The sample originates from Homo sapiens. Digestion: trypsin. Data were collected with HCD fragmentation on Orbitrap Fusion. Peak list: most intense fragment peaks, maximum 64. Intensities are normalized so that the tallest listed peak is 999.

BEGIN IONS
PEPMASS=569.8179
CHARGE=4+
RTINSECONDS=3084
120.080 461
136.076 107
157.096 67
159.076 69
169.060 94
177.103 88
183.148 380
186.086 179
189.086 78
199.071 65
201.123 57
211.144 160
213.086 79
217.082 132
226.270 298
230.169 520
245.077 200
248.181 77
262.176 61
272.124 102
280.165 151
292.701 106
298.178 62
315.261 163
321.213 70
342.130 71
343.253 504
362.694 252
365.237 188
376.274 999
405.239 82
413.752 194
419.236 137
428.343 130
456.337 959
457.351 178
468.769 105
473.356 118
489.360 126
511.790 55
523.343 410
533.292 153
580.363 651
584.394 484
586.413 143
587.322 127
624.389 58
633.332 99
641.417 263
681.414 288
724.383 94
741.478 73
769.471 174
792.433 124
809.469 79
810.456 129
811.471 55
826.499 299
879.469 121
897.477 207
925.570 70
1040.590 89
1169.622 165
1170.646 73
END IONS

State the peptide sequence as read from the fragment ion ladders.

The precursor at m/z 569.8179 with charge 4+ has a neutral mass of 2275.242 Da.

y fragments, read from the C-terminus, starting with one water and one proton (19.018):
y1 376.274: +357.256 = K(+229.16)
y2 523.343: +147.069 = F
y3 580.363: +57.020 = G
y4 681.414: +101.051 = T
y5 810.456: +129.042 = E
y6 897.477: +87.021 = S
Between the last y ion and the whole peptide (MH+): 1378.77 = a gap that this step does not resolve

We read the b series from the N-terminus, starting from a proton (1.007):
b1 343.253: +342.246 = L/I with the terminal +229.16
b2 456.337: +113.084 = L/I
b3 584.394: +128.057 = Q
b4 641.417: +57.023 = G
b5 769.471: +128.054 = Q
b6 826.499: +57.028 = G
b7 925.570: +99.071 = V
b8 1040.590: +115.020 = D
b9 1169.622: +129.032 = E

The complement of y 897.477 lies 210.16 from b 1169.622: a gap that this step does not resolve

That gives [TMT6plex]-LLQGQGVDE[210.16]SETGFK[TMT6plex]; these steps do not settle the rest. L stands for leucine or isoleucine, which have the same mass.

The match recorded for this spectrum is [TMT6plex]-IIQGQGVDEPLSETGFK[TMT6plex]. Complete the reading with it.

210.16: PL, 210.137 by calculation
Peptide mass: 2275.247 Da (calculated).

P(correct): 0.99
Labelled peaks: {"y1": 376.27, "y2": 523.34, "y2(2+)": 262.18, "y3": 580.36, "y4": 681.41, "y5": 810.46, "y6": 897.48, "b1": 343.25, "b2": 456.34, "b3": 584.39, "b4": 641.42, "b5": 769.47, "b6": 826.50, "b7": 925.57, "b8": 1040.59, "b9": 1169.62, "y5-H2O": 792.43, "y6-H2O": 879.47, "b4-NH3": 624.39, "b6-NH3": 809.47, "a1": 315.26, "a2": 428.34, "a5": 741.48, "internal GV": 157.10, "internal TG": 159.08, "internal PL-CO": 183.15, "internal QG": 186.09, "internal SE-CO": 189.09, "internal SE-H2O": 199.07, "internal LS": 201.12, "internal PL": 211.14, "internal SE": 217.08, "internal DE": 245.08, "internal GVD": 272.12, "internal PLS-H2O": 280.17, "internal PLS": 298.18, "internal DEP": 342.13, "immonium F": 120.08, "tag ion": 230.17}